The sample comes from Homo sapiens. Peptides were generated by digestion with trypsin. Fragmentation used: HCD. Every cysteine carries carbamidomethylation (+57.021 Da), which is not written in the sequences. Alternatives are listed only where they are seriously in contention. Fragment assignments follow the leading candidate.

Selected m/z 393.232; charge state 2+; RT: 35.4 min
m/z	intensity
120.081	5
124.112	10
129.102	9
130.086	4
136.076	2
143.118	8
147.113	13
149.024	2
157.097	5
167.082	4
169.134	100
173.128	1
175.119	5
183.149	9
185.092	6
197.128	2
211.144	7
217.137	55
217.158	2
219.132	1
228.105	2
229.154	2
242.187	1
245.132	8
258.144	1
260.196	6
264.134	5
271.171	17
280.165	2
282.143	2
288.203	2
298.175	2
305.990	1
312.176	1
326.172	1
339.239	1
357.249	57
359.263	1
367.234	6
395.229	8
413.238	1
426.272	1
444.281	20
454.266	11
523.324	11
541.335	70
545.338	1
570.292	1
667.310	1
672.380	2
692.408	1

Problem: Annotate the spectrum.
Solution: 147.113 -> y1 +K, 260.196 -> y2 +L, 357.249 -> y3 +P, 444.281 -> y4 +S, 541.335 -> y5 +P, 271.171 -> y5++, 672.380 -> y6 +M, 245.132 -> b2 +LM, 129.102 -> y1-H2O, 130.086 -> y1-NH3, 242.187 -> y2-H2O, 339.239 -> y3-H2O, 426.272 -> y4-H2O, 523.324 -> y5-H2O, 217.137 -> a2, 157.097 -> int PS-CO, 167.082 -> int PS-H2O, 183.149 -> int PL-CO, 185.092 -> int PS, 211.144 -> int PL, 264.134 -> int PSP-H2O, 280.165 -> int SPL-H2O, 282.143 -> int PSP, 298.175 -> int SPL, 395.229 -> int PSPL

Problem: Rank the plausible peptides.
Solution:
1. LMPSPLK 99%

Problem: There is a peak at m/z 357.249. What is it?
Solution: Ion: y3. m/z: 357.249. Corresponds to the last 3 residues (PLK), charge 1+.